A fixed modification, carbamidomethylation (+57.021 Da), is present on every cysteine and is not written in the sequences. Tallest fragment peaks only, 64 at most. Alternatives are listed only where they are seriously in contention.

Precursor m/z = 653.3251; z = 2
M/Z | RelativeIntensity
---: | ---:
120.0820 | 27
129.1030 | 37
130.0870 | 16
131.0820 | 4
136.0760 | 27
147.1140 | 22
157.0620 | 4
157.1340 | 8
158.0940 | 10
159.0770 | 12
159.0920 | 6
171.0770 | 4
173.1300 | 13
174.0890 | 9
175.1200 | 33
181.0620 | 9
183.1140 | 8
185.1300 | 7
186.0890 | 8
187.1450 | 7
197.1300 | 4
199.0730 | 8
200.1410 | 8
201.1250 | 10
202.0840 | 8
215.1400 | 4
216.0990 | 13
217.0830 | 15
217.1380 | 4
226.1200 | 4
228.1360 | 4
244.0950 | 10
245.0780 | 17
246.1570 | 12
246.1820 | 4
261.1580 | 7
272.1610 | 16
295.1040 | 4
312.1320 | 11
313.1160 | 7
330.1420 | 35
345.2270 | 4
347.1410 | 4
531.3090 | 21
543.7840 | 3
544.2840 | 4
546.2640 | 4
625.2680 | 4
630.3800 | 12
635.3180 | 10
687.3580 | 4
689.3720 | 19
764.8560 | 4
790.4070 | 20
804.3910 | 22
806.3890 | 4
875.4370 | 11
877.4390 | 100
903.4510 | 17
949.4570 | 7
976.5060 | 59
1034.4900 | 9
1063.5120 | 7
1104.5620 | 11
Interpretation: NSQVSCVWVAR
Chance of being right: 99%
Modifications: only the fixed ones | Theoretical neutral mass: 1304.6296 Da | Precursor mass error: +4.7 ppm | Intensity explained: 47% | Cleavages seen: 9 of 10 | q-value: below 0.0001 | Residues whose order the peaks leave open: N1-S2
Peak annotations:
* 877.4390 = y7
* 976.5060 = y8
* 330.1420 = b3
* 175.1200 = y1
* 531.3090 = y4
* 790.4070 = y6
* 216.0990 = int SQ
* 246.1570 = y2
* 630.3800 = y5
* 1104.5620 = y9
* 312.1320 = b3-H2O
* 158.0940 = y1-NH3
* 174.0890 = a2
* 202.0840 = b2
* 200.1410 = int QV-CO
* 313.1160 = b3-NH3
* 159.0920 = imm(W)
* 345.2270 = y3
* 347.1410 = int VSC
* 544.2840 = y9-H2O++ 13C
* 228.1360 = int QV
* 543.7840 = y9-H2O++

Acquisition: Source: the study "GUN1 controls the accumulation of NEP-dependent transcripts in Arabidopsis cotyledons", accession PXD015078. Source organism: Arabidopsis thaliana. Recorded for this sample: strain: Col-0; genotype: wild type; material: seedlings (cotyledons); treatment: none (no lincomycin); time: 6 days after sowing; extract: soluble protein fraction. Digestion protease: trypsin. Data were collected on Q Exactive.